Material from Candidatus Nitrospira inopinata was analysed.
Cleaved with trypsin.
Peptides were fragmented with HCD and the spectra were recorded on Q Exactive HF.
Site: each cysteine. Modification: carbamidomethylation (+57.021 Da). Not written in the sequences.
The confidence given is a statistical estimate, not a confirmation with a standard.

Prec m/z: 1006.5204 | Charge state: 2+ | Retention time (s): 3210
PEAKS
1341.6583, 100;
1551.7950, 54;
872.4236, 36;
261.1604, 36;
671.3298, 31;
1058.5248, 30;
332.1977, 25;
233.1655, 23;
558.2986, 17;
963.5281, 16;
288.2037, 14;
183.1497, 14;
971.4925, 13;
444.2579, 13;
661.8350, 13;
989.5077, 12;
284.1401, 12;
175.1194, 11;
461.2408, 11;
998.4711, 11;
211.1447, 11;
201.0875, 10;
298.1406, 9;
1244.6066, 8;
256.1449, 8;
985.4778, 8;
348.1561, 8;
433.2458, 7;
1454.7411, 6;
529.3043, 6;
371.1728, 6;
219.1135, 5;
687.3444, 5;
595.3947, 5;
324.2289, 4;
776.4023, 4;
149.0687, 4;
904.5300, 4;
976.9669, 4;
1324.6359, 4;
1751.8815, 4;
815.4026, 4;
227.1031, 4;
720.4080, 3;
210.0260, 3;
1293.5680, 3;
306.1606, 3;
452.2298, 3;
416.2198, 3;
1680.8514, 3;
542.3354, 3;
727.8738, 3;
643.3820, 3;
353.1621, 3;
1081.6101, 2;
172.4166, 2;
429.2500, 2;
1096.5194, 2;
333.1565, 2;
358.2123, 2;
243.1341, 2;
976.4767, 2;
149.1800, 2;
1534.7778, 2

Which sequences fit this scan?
LFAEPLPWSVGQENPTAR 0.99

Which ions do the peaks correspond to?
y12 1341.66, y14 1551.80, y8 872.42, b2 261.16, y12++ 671.33, y10 1058.52, b3 332.20, a2 233.17, b5 558.30, internal-PL-CO 183.15, y9 971.49, y4 444.26, internal-PW 284.14, y1 175.12, b4 461.24, internal-PL 211.14, internal-AE 201.09, internal-AEP 298.14, y11 1244.61, internal-PW-CO 256.14, internal-FAE 348.16, a4 433.25, b13 1454.74, internal-PWS 371.17, internal-FA 219.11, y6 687.34, y14++ 776.40, y12-NH3 1324.64, y16 1751.88, y7 815.40, internal-EP 227.10, y15 1680.85, y13++ 727.87, internal-PWS-H2O 353.16, y14-NH3 1534.78

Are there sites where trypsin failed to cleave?
None were missed.

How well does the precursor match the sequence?
With a calculated m/z of 1006.5154, the error comes to +4.9 ppm.